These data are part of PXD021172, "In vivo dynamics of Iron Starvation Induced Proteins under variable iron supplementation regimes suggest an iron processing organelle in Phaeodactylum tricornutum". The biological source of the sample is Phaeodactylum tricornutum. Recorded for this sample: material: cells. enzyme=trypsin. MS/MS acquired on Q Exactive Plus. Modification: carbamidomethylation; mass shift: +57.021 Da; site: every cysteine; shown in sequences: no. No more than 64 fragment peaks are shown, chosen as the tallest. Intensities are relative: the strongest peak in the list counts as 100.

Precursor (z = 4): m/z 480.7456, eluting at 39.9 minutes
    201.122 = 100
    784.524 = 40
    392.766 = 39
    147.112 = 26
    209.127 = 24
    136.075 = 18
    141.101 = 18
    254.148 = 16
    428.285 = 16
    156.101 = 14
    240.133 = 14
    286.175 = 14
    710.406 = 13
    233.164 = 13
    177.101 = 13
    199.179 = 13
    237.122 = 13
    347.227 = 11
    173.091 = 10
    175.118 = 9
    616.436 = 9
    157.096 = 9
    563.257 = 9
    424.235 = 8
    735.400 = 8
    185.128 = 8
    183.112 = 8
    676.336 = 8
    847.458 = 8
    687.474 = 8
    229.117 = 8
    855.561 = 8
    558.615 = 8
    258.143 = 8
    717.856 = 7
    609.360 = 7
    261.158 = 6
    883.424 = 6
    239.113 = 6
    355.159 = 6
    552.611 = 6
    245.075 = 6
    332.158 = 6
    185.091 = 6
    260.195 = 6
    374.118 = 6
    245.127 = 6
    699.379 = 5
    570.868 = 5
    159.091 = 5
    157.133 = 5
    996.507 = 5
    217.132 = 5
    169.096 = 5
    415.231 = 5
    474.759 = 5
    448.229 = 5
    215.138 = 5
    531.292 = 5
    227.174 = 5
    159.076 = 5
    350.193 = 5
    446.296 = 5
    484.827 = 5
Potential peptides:
* DIEKDEELTHTYVSLK: 99%
Theoretical neutral mass: 1918.9524 Da; Precursor mass error: +0.5 ppm; Protein's organism: Phaeodactylum tricornutum; Neutral mass: 1918.953 Da; Order taken from the database: D1-I2, E3-K4, D5-L8
Fragment annotation:
    201.122 = 100 [a(2)]
    784.524 = 40 [n/a]
    392.766 = 39 [n/a]
    147.112 = 26 [y(1)]
    209.127 = 24 [n/a]
    136.075 = 18 [Imm-Y]
    141.101 = 18 [n/a]
    254.148 = 16 [n/a]
    428.285 = 16 [y(4)-18]
    156.101 = 14 [n/a]
    240.133 = 14 [n/a]
    286.175 = 14 [n/a]
    710.406 = 13 [y(6)]
    233.164 = 13 [n/a]
    177.101 = 13 [n/a]
    199.179 = 13 [n/a]
    237.122 = 13 [n/a]
    347.227 = 11 [y(3)]
    173.091 = 10 [n/a]
    175.118 = 9 [n/a]
    616.436 = 9 [n/a]
    157.096 = 9 [n/a]
    563.257 = 9 [n/a]
    424.235 = 8 [y(7)^2+]
    735.400 = 8 [n/a]
    185.128 = 8 [n/a]
    183.112 = 8 [n/a]
    676.336 = 8 [n/a]
    847.458 = 8 [y(7)]
    687.474 = 8 [n/a]
    229.117 = 8 [b(2)]
    855.561 = 8 [n/a]
    558.615 = 8 [n/a]
    258.143 = 8 [n/a]
    717.856 = 7 [y(12)^2+]
    609.360 = 7 [y(5)]
    261.158 = 6 [n/a]
    883.424 = 6 [n/a]
    239.113 = 6 [n/a]
    355.159 = 6 [n/a]
    552.611 = 6 [n/a]
    245.075 = 6 [n/a]
    332.158 = 6 [n/a]
    185.091 = 6 [n/a]
    260.195 = 6 [y(2)]
    374.118 = 6 [internal DEE]
    245.127 = 6 [n/a]
    699.379 = 5 [n/a]
    570.868 = 5 [n/a]
    159.091 = 5 [n/a]
    157.133 = 5 [n/a]
    996.507 = 5 [n/a]
    217.132 = 5 [n/a]
    169.096 = 5 [n/a]
    415.231 = 5 [y(7)-18^2+]
    474.759 = 5 [y(8)^2+]
    448.229 = 5 [n/a]
    215.138 = 5 [y(4)-17^2+]
    531.292 = 5 [n/a]
    227.174 = 5 [n/a]
    159.076 = 5 [n/a]
    350.193 = 5 [n/a]
    446.296 = 5 [y(4)]
    484.827 = 5 [n/a]